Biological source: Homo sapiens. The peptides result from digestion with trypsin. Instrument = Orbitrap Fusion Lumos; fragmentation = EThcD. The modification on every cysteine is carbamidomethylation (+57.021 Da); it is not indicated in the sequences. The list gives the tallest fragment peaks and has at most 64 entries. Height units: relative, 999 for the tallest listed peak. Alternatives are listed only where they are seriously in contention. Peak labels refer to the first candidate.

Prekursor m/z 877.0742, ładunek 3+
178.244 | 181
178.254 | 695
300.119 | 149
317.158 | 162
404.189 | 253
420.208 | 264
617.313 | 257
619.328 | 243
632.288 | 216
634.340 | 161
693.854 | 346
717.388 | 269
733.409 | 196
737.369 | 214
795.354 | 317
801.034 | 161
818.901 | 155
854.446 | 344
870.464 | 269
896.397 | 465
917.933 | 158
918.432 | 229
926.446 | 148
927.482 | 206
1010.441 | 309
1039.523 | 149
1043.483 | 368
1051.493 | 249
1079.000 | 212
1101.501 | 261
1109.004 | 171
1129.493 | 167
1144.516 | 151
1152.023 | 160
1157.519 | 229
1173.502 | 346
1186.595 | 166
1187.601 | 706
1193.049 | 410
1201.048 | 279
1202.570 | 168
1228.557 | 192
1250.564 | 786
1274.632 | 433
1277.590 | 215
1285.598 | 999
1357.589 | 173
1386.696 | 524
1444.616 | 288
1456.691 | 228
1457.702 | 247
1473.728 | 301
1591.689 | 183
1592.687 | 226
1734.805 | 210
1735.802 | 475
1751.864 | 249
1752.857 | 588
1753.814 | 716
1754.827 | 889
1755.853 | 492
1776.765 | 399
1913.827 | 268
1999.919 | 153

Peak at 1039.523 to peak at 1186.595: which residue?
A residue mass of 147.068, that of phenylalanine (F), matches the observed gap of 147.072.

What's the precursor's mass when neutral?
By the relation M = (m/z − 1.00728) × 3, M is 2628.201 Da.

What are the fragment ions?
300.119 [internal DPS]; 317.158 [z3]; 404.189 [z4]; 420.208 [y4]; 617.313 [y6-NH3]; 619.328 [z6+H]; 632.288 [c6]; 634.340 [y6]; 693.854 [y13++]; 717.388 [z7]; 733.409 [y7]; 737.369 [y14++]; 795.354 [c7]; 801.034 [y22+++]; 818.901 [y15++]; 854.446 [z8]; 870.464 [y8]; 896.397 [c8]; 917.933 [y17-NH3++]; 918.432 [z17++]; 926.446 [y17++]; 927.482 [y9]; 1010.441 [c9]; 1039.523 [z10]; 1043.483 [z19++]; 1051.493 [y19++]; 1109.004 [y20++]; 1144.516 [z21++]; 1173.502 [c10]; 1186.595 [z11]; 1187.601 [z11+H]; 1193.049 [c22++]; 1201.048 [y22++]; 1250.564 [c23++]; 1274.632 [z12+H]; 1357.589 [c12]; 1386.696 [y13]; 1444.616 [c13]; 1456.691 [y14-NH3]; 1457.702 [z14]; 1473.728 [y14]; 1591.689 [c14]; 1592.687 [c14 isotope]; 1734.805 [z16]; 1776.765 [c16]; 1913.827 [c17]

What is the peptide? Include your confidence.
IDPSDSYTNYSPSFQGHVTISADK
Probability correct: 0.99